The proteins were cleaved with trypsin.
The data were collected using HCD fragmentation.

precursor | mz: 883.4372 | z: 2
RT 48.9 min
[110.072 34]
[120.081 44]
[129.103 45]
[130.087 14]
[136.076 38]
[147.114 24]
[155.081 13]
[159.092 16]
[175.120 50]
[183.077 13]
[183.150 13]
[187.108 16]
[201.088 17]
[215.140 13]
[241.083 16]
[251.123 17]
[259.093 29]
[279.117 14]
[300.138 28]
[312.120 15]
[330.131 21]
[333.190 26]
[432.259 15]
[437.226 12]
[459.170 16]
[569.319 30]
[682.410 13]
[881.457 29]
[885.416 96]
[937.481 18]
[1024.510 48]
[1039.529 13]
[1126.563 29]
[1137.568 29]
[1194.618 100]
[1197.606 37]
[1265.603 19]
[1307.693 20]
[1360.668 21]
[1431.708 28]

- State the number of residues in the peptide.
  It has 16 residues.

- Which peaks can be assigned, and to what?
  175.120	y(1)+ +R
937.481	y(8)+
1024.510	y(9)+ +S
1194.618	y(11)+ +GL
1307.693	y(12)+ +I
201.088	b(2)+ +EA
330.131	b(3)+ +E
459.170	b(4)+ +E
183.077	b(2)-H2O+
312.120	b(3)-H2O+
136.076	imm(Y)

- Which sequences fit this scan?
  EAEEIGLSNTYALAER (prob. 0.99)

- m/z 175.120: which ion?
  m/z 175.120 is identified as y(1)+, representing the last residue (R), charge 1+.

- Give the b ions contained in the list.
  b2, b3 and b4.

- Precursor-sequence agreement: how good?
  Error in ppm: +3.9 (calculated m/z 883.4338).